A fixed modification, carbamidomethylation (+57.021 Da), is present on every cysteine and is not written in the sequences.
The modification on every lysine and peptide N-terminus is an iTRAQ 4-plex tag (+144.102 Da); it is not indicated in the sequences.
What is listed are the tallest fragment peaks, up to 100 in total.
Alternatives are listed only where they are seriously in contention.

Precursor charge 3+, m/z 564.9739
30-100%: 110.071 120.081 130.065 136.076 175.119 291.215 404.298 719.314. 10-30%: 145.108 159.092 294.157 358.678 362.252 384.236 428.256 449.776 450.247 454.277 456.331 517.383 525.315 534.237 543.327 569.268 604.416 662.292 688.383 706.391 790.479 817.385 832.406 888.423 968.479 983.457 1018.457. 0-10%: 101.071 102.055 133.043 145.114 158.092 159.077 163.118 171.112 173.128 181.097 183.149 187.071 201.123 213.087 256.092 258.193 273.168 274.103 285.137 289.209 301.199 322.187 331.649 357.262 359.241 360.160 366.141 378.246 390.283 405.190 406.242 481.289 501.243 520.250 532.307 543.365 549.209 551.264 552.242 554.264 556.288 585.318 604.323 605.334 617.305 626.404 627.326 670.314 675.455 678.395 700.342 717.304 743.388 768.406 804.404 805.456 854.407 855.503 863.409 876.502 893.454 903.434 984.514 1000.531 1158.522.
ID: MEEQGLADASLLK
Confidence: very strong, 99%
PTMs: only the fixed ones | Elemental formula: C67[13C]6H125N17[15N]2O24S | Calculated monoisotopic mass: 1691.9008 Da | Error: -0.5 ppm | Matched intensity: 33% | Backbone bonds with an ion: 11 of 12 | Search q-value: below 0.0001 | Precursor neutral mass: 1691.900 Da | Order not fixed by the main ion series: M1-E2
Peaks accounted for:
291.22 y1
404.30 y2
517.38 y3
604.42 y4
675.46 y5
790.48 y6
405.19 b2
534.24 b3
662.29 b4
719.31 b5
832.41 b6
903.43 b7
1018.46 b8
1158.52 b10-H2O
804.40 a6
256.09 internal DAS-H2O
274.10 internal DAS
101.07 immonium Q
102.06 immonium E
145.11 whole tag

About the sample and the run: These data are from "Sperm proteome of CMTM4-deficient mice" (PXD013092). Species sampled: Mus musculus. Experimental condition: material: sperm; itraq mix: Cmtm4 knockout and wild type. The enzyme used for digestion was trypsin. Source instrument: Q Exactive.